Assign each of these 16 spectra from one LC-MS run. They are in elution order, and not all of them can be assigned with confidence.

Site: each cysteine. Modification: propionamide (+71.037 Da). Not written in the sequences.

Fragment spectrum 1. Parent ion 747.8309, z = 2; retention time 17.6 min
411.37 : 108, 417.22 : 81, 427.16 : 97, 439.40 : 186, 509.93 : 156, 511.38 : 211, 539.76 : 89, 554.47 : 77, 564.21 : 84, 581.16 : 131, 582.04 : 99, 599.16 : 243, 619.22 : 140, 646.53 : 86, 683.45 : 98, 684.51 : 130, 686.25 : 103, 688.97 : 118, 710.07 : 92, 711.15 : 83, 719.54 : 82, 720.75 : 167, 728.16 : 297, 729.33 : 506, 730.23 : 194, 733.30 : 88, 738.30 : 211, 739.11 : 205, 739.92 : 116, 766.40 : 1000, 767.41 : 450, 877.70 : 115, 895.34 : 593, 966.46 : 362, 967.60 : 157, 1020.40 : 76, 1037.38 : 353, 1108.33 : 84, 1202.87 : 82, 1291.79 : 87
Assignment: EGAQAAAEPDYSER isolated at M+1
Chance of being right: 99%
Lower-ranked matches: none close
Interpreted peaks: b7-H2O at 581.16 | b7 at 599.16 | b8 at 728.16 | p-H2O^2 at 738.30 | y6 at 766.40 | y6 13C at 767.41 | y7 at 895.34 | y8 at 966.46 | y8 13C at 967.60 | y9-NH3 at 1020.40 | y9 at 1037.38 | y10 at 1108.33

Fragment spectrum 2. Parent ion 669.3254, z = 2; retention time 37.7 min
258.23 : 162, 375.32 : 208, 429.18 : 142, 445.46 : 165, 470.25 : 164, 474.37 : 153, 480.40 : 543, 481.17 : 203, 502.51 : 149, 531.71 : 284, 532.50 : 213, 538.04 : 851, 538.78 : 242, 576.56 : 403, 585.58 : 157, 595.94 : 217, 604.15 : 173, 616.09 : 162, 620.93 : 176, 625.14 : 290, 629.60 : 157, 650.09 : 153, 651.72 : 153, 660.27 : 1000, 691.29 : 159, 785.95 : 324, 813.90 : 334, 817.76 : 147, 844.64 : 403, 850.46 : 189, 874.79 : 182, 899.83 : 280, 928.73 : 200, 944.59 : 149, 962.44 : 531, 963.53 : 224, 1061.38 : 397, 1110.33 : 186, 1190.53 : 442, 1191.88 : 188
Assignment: FDDDRIAEVEK isolated at M+1
Chance of being right: 99%
Lower-ranked matches: none close
Interpreted peaks: y2-H2O at 258.23 | y3 at 375.32 | y8^2 at 480.40 | y9^2 at 538.04 | y7 at 844.64 | b8 at 962.44 | b8 13C at 963.53 | b9 at 1061.38 | b10 at 1190.53

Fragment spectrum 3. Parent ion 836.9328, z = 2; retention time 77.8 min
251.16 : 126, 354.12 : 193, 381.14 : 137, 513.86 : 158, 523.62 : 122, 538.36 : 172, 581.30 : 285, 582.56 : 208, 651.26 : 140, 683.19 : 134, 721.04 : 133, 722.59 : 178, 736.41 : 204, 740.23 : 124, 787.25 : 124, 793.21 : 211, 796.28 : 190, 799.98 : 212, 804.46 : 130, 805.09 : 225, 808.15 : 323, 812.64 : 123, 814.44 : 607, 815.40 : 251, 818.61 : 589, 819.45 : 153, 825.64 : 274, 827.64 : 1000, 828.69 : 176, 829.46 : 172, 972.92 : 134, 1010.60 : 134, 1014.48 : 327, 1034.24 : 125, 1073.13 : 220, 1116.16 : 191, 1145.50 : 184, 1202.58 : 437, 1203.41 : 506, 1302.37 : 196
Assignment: EAGIVGMGGATFPTHVK isolated at M+1
Chance of being right: 90%
Lower-ranked matches: none close
Interpreted peaks: b4-NH3 at 354.12 | y5 at 581.30 | y13^2 at 651.26 | y15^2 at 736.41 | p-H2O^2 at 827.64 | y7 at 829.46 | y10 at 1014.48 | y11 at 1145.50 | y12 at 1202.58

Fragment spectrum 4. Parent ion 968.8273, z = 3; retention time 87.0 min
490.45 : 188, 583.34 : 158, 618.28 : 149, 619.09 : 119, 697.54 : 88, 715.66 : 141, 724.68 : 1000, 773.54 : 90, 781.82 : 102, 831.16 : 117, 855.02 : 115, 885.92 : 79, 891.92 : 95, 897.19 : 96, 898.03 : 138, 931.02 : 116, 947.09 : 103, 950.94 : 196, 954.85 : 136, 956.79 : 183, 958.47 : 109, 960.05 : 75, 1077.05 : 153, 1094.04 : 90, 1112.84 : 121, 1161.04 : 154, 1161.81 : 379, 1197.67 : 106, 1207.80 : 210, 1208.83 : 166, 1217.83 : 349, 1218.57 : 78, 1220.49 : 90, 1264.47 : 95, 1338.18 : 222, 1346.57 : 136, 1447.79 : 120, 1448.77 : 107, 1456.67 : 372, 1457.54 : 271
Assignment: IVEKINSTLDEVDPDNKQIFDQNTK isolated at M+1
Chance of being right: 95%
Lower-ranked matches: none close
Interpreted peaks: y4 at 490.45 | b5 at 583.34 | y10^2 at 618.28 | b6 at 697.54 | y12^2 at 724.68 | y13^2 at 781.82 | y22^3 at 855.02 | b16^2 at 891.92 | y23^3 at 898.03 | y24^3 at 931.02 | b17-H2O^2 at 947.09 | b19^2 at 1077.05 | y20^2 at 1161.04 | b21^2 at 1207.80 | y21^2 at 1217.83 | y10-NH3 at 1218.57 | y23^2 at 1346.57 | y12 at 1447.79 | y12 13C at 1448.77 | b13 at 1456.67 | b13 13C at 1457.54

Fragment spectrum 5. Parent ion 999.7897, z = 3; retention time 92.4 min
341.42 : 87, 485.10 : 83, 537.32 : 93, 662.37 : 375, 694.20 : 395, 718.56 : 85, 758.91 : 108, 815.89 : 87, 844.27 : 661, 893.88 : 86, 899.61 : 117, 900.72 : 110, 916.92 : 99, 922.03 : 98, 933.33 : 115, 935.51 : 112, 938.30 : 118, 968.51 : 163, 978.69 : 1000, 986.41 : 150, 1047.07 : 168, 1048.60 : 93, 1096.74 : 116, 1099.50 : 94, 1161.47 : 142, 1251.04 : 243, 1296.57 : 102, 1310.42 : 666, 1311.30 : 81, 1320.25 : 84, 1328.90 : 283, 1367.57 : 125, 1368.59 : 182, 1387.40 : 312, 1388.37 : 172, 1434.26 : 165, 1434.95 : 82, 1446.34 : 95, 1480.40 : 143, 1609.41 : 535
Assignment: YAEEALKYNLDGLEPM[Oxidation]EDYEEHPPK isolated at M+1
Chance of being right: 80%
Lower-ranked matches: YAEEALKYN[Deamidated]LDGLEPM[Oxidation]EDYEEHPPK [10%]
Deamidation and a 13C precursor both add about 1 Da.
Interpreted peaks, assuming the first: b8^2 at 485.10 | y11^2 at 694.20 | y12^2 at 758.91 | y14^2 at 844.27 | b8 at 968.51 | y18^2 at 1096.74 | b21-H2O^2 at 1251.04 | b11 at 1310.42 | b11 13C at 1311.30 | b22^2 at 1328.90 | b12 at 1367.57 | b23-NH3^2 or b23-H2O^2 at 1368.59 | y11 at 1387.40 | y11 13C at 1388.37 | b13 at 1480.40 | b14 at 1609.41

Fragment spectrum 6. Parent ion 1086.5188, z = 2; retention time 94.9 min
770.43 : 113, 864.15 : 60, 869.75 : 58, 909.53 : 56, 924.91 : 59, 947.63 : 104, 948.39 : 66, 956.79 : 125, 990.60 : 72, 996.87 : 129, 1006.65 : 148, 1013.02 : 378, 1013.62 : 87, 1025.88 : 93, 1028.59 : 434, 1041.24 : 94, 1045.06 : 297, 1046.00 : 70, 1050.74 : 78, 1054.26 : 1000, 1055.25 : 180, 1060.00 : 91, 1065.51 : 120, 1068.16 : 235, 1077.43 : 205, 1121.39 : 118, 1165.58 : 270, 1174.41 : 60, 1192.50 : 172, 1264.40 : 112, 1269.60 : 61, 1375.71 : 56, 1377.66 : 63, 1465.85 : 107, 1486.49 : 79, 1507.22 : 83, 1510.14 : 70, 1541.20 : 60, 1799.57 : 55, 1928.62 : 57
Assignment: DKGITTYEAADHYAM[Oxidation]DIIK isolated at M+1
Chance of being right: 90%
Lower-ranked matches: none close
Interpreted peaks: y7 at 869.75 | b17^2 at 956.79 | y8 at 1006.65 | b18^2 at 1013.02 | y18^2 at 1028.59 | b10 at 1050.74 | p-H2O^2 at 1077.43 | y9 at 1121.39 | b11 at 1165.58 | y10 at 1192.50 | y12-NH3 at 1375.71 | b13 at 1465.85

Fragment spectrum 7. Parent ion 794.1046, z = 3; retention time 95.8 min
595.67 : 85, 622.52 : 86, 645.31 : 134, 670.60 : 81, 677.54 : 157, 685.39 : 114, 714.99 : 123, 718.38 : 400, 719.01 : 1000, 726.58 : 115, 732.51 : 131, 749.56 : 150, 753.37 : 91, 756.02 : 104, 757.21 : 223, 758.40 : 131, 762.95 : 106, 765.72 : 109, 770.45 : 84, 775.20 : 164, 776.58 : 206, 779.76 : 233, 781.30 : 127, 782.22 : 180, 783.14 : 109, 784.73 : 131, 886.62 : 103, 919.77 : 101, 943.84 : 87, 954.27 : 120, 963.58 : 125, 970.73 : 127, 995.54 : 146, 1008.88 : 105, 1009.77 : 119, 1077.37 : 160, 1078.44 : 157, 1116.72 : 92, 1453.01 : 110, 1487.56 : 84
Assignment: LLHDEGAILKVYDINPDAVKR isolated at M+1
Chance of being right: 85%
Lower-ranked matches: none close
Interpreted peaks: b11^2 or y10^2 at 595.67 | y11^2 at 645.31 | y6 at 685.39 | b7-H2O or y19^3 at 718.38 | y16^2 at 886.62 | b17^2 at 954.27 | y18^2 at 1008.88 | y19^2 at 1077.37

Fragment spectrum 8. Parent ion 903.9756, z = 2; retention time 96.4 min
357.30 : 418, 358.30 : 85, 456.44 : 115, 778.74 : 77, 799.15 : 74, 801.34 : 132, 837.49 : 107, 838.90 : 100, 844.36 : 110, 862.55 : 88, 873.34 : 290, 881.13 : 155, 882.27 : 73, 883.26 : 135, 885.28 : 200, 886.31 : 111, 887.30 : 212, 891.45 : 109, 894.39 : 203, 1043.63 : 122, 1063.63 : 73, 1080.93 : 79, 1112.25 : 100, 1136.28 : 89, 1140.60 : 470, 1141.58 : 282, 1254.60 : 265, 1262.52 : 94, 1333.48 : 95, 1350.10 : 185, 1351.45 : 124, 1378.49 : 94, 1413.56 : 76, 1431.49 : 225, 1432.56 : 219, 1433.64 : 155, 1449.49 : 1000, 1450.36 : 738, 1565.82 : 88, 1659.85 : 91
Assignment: YSTAENPVFNQVVPLK isolated at M+1
Chance of being right: 99%
Lower-ranked matches: none close
Interpreted peaks: y3 at 357.30 | y3 13C at 358.30 | y4 at 456.44 | y14^2 at 778.74 | b8-H2O at 844.36 | b8 at 862.55 | p-H2O^2 at 894.39 | y9 at 1043.63 | y10 at 1140.60 | y10 13C at 1141.58 | y11 at 1254.60 | b12-NH3 at 1333.48 | b13-H2O at 1431.49 | b13-H2O 13C at 1432.56 | b13 at 1449.49 | b13 13C at 1450.36 | b15 at 1659.85

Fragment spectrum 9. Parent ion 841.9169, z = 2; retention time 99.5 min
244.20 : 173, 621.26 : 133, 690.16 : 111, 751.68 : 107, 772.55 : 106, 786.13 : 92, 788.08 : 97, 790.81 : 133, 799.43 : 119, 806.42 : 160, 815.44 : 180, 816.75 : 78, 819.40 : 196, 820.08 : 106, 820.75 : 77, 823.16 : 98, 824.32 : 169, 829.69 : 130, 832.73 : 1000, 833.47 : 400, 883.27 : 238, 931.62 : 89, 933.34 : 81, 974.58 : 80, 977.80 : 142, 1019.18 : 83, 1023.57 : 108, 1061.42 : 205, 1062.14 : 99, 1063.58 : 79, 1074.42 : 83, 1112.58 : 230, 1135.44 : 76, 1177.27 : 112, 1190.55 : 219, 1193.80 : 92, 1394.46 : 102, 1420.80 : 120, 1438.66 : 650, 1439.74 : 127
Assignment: SLLSEEMRDEFTPK isolated at M+1
Chance of being right: 50%
Lower-ranked matches: none close
Interpreted peaks: y2 at 244.20 | y5 at 621.26 | p-H2O^2 at 832.73 | y8 at 1023.57 | b9 at 1061.42 | y9-NH3 at 1135.44 | b10 at 1190.55 | b12-H2O at 1420.80 | b12 at 1438.66 | b12 13C at 1439.74

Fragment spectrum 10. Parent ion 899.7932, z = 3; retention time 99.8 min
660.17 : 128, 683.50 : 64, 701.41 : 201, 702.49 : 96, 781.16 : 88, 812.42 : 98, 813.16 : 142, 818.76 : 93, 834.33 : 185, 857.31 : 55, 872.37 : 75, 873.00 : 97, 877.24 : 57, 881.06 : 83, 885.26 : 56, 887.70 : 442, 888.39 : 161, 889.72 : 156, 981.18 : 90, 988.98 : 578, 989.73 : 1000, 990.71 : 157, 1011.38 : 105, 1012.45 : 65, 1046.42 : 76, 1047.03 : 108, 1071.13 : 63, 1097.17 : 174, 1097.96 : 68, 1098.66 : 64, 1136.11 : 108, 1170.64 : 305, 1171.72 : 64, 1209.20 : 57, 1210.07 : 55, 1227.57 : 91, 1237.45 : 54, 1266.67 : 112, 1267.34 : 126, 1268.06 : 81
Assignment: QNIFTDPQKPMRVEPTIYEFNK isolated at M+2
Chance of being right: 85%
Lower-ranked matches: none close
Interpreted peaks: b6-H2O at 701.41 | b6-H2O 13C at 702.49 | y20^3 at 818.76 | y16^2 at 988.98 | y8 at 1011.38 | y8 13C at 1012.45 | y17^2 at 1047.03 | b18-H2O^2 at 1071.13 | y18^2 at 1097.17 | y19^2 at 1170.64 | b20-H2O^2 at 1209.20 | y20^2 at 1227.57

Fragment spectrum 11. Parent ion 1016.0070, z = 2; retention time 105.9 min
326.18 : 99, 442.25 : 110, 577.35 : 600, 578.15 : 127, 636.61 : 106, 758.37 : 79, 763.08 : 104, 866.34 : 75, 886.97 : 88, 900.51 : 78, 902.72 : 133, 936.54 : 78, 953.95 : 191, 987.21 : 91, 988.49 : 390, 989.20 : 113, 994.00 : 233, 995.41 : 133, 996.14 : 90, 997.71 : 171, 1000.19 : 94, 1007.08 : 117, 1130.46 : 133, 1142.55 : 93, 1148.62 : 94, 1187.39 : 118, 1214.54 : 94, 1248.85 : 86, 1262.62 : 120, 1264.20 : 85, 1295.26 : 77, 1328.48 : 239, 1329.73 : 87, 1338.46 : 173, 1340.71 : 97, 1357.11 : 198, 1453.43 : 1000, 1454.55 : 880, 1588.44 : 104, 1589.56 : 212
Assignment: AGGNAAFIDAEHALDPVYAK isolated at M+1
Chance of being right: 80%
Lower-ranked matches: none close
Interpreted peaks: b6 at 442.25 | y5 at 577.35 | y5 13C at 578.15 | y16^2 at 866.34 | y9-H2O at 995.41 | b11-NH3 at 1000.19 | y10 at 1142.55 | y12 at 1328.48 | b14 at 1338.46 | b15 at 1453.43 | b15 13C at 1454.55 | y14 at 1588.44

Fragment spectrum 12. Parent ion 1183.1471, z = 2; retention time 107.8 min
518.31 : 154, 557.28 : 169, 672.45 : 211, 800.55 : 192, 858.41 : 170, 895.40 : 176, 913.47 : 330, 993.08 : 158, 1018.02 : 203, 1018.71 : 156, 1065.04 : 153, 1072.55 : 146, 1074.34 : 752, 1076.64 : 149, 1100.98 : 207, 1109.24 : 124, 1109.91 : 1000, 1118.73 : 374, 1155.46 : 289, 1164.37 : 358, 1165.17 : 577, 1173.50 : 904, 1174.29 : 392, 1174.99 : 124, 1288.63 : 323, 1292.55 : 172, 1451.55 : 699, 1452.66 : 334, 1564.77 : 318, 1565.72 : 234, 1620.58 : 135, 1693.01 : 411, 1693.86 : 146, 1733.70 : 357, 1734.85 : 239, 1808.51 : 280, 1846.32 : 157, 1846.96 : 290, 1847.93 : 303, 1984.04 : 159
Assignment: VTEKVDKIYDTTLNIIHYAK isolated at M+1
Chance of being right: 99%
Lower-ranked matches: none close
Interpreted peaks: y4 at 518.31 | b5 at 557.28 | b6 at 672.45 | b7 at 800.55 | y7 at 858.41 | b8-H2O at 895.40 | b8 at 913.47 | y17^2 at 1018.02 | y9 at 1072.55 | b18^2 at 1074.34 | b9 at 1076.64 | b19^2 at 1109.91 | y10-H2O at 1155.46 | y11 at 1288.63 | b11 at 1292.55 | y12 at 1451.55 | y12 13C at 1452.66 | y13 at 1564.77 | y13 13C at 1565.72 | b14 at 1620.58 | y14 at 1693.01 | y14 13C at 1693.86 | b15 at 1733.70 | b15 13C at 1734.85 | b16 at 1846.96 | b16 13C at 1847.93 | b17 at 1984.04

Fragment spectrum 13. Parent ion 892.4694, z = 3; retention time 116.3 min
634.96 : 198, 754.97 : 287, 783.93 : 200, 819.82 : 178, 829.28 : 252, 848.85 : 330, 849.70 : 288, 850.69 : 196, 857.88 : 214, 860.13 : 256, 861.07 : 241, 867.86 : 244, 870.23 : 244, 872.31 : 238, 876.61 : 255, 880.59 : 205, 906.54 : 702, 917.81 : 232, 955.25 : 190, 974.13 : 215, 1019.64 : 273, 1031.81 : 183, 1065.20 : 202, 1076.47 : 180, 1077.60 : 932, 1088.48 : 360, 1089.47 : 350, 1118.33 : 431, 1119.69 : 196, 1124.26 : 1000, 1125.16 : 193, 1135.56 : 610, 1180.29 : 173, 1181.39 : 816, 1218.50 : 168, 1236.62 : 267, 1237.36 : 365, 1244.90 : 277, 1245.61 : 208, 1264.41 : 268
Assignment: GKELANDLDTEVTAVVLGSKIDAMGK isolated at M+1
Chance of being right: 75%
Lower-ranked matches: GKELAN[Deamidated]DLDTEVTAVVLGSKIDAMGK [25%]
Deamidation and a 13C precursor both add about 1 Da.
Interpreted peaks, assuming the first: y17^2 at 860.13 | y9 at 906.54 | y18^2 at 917.81 | y19^2 at 974.13 | y10 at 1019.64 | y20^2 at 1031.81 | b21^2 at 1077.60 | y21^2 at 1088.48 | y22^2 at 1124.26 | b22^2 at 1135.56 | y24^2 at 1245.61

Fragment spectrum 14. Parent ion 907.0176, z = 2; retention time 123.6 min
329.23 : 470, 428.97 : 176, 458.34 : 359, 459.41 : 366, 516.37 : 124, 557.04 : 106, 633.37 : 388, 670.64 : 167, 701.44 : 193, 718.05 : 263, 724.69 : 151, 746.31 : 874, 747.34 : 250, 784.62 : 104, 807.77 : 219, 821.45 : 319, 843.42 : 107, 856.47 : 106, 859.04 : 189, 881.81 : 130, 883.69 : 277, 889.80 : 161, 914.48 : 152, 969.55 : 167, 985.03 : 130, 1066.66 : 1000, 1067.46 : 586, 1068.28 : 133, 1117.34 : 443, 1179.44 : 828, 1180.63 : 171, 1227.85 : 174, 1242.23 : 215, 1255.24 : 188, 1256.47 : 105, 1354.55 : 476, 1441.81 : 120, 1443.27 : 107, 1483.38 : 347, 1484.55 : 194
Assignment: AGELYVLPLSVLVEPGR isolated at M+1
Chance of being right: 99%
Lower-ranked matches: none close
Interpreted peaks: y3 at 329.23 | y8^2 at 428.97 | y4 at 458.34 | b5-H2O at 516.37 | y5 at 557.04 | b6 at 633.37 | y6 at 670.64 | b7 at 746.31 | b7 13C at 747.34 | b8 at 843.42 | y8 at 856.47 | y9 at 969.55 | y10 at 1066.66 | y10 13C at 1067.46 | y11 at 1179.44 | y11 13C at 1180.63 | b13 at 1354.55 | y13 at 1441.81

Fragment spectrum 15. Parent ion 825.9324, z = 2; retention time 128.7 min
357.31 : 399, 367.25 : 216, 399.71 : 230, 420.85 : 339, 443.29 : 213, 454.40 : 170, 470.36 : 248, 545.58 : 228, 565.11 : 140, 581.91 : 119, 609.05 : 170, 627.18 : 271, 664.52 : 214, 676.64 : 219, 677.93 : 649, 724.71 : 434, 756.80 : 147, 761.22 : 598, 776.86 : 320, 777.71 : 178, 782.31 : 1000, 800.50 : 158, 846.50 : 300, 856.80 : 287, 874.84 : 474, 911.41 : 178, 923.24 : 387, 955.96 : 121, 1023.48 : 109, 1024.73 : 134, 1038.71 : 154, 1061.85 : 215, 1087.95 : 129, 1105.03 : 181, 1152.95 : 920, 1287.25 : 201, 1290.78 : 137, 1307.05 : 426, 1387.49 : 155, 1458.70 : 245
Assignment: IGDVIETFVMEAVAR isolated at M+1
Chance of being right: 40%
Lower-ranked matches: none close
Interpreted peaks: b4-H2O at 367.25 | y5 at 545.58 | y6 at 676.64 | y10 at 1152.95

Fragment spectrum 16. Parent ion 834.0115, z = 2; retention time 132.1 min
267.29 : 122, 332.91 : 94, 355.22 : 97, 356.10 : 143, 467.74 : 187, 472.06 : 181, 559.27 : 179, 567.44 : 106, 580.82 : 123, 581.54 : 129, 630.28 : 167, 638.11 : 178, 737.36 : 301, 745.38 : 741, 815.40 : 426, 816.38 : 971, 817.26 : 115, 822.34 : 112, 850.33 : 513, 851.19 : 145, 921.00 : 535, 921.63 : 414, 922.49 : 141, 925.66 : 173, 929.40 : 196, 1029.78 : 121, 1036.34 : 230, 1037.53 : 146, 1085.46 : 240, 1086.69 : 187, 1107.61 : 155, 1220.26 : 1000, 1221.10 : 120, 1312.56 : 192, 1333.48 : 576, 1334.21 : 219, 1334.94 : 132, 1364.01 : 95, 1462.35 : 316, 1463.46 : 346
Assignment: AVALILGVLADAIIEGK isolated at M+1
Chance of being right: 99%
Lower-ranked matches: none close
Interpreted peaks: y3 at 332.91 | b4 at 355.22 | y5 at 559.27 | b6 at 581.54 | y6 at 630.28 | b7 at 638.11 | b8 at 737.36 | y7 at 745.38 | y8 at 816.38 | y8 13C at 817.26 | b9 at 850.33 | b9 13C at 851.19 | b10 at 921.63 | b10 13C at 922.49 | y9 at 929.40 | b11 at 1036.34 | b11 13C at 1037.53 | y11 at 1085.46 | b12 at 1107.61 | b14 at 1333.48

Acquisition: The material is from Eubacterium maltosivorans. Experimental condition: material: cells; time: late exponential phase. Enzymatic digestion was performed using trypsin. Mass spectrometer: LTQ Orbitrap. Fragmentation method: CID. Fragment tolerance: 0.5 m/z.